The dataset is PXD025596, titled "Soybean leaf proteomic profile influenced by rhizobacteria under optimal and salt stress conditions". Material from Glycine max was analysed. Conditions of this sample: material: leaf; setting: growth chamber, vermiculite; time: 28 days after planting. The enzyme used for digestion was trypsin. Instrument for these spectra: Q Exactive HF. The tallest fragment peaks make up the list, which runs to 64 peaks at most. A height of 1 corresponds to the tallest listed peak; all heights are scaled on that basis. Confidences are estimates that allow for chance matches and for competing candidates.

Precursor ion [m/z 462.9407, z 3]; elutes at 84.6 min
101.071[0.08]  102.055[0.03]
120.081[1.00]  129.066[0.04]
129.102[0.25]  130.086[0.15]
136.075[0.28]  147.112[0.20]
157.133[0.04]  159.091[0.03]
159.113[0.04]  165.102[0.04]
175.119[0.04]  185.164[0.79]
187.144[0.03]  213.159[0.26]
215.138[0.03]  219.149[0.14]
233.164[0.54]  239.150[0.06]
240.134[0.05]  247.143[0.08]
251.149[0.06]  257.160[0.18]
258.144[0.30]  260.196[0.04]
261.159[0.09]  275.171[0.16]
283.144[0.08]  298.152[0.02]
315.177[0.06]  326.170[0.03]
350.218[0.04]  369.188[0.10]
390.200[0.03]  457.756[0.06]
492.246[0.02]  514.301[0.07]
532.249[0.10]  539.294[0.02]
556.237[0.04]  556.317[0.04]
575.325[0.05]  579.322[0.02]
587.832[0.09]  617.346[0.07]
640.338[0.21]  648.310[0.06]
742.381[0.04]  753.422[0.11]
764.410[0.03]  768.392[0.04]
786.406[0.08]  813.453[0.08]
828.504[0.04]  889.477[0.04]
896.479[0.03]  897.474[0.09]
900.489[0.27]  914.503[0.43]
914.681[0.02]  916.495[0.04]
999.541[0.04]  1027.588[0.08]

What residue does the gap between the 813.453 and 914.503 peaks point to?
The step is 101.050; threonine (T) has residue mass 101.048 and matches it.

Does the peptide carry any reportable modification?
No, none to report.

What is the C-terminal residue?
The residue is lysine (K).

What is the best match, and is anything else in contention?
IVFITGRPLDQK (prob. 99%)

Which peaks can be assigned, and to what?
- immonium Q, 101.071
- immonium F, 120.081
- y1-H2O+, 129.102
- y1-NH3+, 130.086
- y1+, 147.112
- a2+, 185.164
- int. IT-CO, 187.144
- b2+, 213.159
- int. IT, 215.138
- int. VF-CO, 219.149
- int. FI-CO, 233.164
- int. VF, 247.143
- y2-H2O+, 257.160
- y2-NH3+, 258.144
- int. FI, 261.159
- y2+, 275.171
- int. TGR, 315.177
- int. PLD, 326.170
- y3+, 390.200
- y8++, 457.756
- y9++, 514.301
- y10-NH3++, 579.322
- y10++, 587.832
- y7+, 813.453
- y8-NH3+, 897.474
- y8+, 914.503
- y9+, 1027.588

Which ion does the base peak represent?
m/z 120.081 is immonium F: the immonium ion of phenylalanine.

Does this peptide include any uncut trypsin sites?
Missed cleavages: none.

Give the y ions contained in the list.
y1, y2, y3, y7, y8, y9 and y10.